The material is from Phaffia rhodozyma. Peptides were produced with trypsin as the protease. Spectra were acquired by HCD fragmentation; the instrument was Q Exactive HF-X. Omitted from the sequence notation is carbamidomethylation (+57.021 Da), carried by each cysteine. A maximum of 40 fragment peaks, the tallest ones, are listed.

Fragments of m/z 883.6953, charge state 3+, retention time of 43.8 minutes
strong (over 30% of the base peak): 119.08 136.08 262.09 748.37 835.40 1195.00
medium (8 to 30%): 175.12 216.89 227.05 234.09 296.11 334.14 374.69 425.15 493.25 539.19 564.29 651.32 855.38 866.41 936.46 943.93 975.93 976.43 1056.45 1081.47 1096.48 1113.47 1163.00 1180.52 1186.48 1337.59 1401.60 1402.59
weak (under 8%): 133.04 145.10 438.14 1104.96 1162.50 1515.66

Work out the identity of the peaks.
  175.12 y1
  493.25 y5
  564.29 y6
  651.32 y7
  748.37 y8
  374.69 y8 2+
  835.40 y9
  936.46 y10
  1096.48 y11
  1401.60 y14
  975.93 y20 2+
  262.09 b2
  425.15 b3
  539.19 b4
  1337.59 y14-CH4SO
  943.93 y20-CH4SO 2+
  234.09 a2
  438.14 int(CYN)
  133.04 imm. C(cam)
  136.08 imm. Y

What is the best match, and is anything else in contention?
TCYNCGGQGHISAM(ox)CTSPSAGGGFR
Chance of being right: 99%

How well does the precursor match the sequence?
Computed m/z 883.6948, giving +0.6 ppm error.

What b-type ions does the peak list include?
b2, b3 and b4.

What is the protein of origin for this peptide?
Zinc knuckle domain protein (A0A0F7SHP6), residues 107 to 131.